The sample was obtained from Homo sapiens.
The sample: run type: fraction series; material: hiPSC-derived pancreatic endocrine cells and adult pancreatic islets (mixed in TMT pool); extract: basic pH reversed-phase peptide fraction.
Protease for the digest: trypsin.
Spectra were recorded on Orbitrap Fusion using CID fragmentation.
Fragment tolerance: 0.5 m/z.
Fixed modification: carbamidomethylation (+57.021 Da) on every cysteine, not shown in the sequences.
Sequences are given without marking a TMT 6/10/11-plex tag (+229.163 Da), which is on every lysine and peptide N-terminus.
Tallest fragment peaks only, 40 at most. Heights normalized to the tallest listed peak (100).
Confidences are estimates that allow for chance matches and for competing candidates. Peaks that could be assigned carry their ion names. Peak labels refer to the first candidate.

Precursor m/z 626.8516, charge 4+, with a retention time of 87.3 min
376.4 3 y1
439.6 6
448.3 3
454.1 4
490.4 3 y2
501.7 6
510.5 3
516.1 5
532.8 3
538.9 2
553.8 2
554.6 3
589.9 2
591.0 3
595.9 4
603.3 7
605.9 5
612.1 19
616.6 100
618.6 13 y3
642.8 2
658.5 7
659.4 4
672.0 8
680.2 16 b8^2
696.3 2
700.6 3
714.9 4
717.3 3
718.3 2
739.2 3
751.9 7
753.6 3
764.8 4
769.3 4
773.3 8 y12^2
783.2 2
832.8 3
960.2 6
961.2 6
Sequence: EKDEVAVETTTPQQNK [90%]
Formula: C99[13C]12H185N24[15N]3O37 | Backbone bonds with an ion: 5 of 15 | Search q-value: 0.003 | Protein match: CBP80/20-dependent translation initiation factor (CTIF, O43310) | Residues: 356-371 | Neutral mass: 2503.377 Da